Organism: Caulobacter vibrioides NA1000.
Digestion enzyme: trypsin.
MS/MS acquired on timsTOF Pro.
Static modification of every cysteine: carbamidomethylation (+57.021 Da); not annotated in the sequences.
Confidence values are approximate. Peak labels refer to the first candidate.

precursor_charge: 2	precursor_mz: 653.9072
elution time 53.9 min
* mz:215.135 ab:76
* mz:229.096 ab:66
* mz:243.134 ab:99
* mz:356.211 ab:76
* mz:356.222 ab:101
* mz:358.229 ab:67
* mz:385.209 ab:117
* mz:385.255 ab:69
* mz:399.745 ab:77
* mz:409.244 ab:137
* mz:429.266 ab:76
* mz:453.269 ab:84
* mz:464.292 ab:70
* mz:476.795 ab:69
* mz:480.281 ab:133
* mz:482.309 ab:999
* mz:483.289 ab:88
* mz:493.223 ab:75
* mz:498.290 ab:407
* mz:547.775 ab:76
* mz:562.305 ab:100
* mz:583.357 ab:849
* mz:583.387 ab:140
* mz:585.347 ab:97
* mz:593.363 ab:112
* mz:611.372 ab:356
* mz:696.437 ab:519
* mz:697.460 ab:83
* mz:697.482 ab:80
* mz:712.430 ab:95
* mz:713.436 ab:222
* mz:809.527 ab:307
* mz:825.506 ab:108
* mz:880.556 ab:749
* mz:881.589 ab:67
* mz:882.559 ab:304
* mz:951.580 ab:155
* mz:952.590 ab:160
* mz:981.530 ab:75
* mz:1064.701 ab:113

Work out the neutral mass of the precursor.
1305.800 Da, calculated as (m/z − 1.00728) × 2.

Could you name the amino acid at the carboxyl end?
That is arginine (R).

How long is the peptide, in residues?
It has 12 residues.

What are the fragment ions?
m/z 385.255: y3
m/z 482.309: y4
m/z 583.357: y5
m/z 696.437: y6
m/z 809.527: y7
m/z 880.556: y8
m/z 951.580: y9
m/z 1064.701: y10
m/z 243.134: b2
m/z 356.222: b3
m/z 498.290: b5
m/z 611.372: b6
m/z 825.506: b8
m/z 409.244: b4-H2O
m/z 480.281: b5-H2O
m/z 593.363: b6-H2O
m/z 952.590: y9 isotope

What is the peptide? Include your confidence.
EILAALLTPPLR (high, 99%)

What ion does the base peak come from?
m/z 482.309, ion y4, the last 4 residues (PPLR), charge 1+.

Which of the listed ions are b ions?
b2, b3, b5, b6 and b8.

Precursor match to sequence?
The error is -1.7 ppm, given a calculated m/z of 653.9083.

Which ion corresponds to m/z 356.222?
m/z 356.222, ion b3, the first 3 residues (EIL), charge 1+.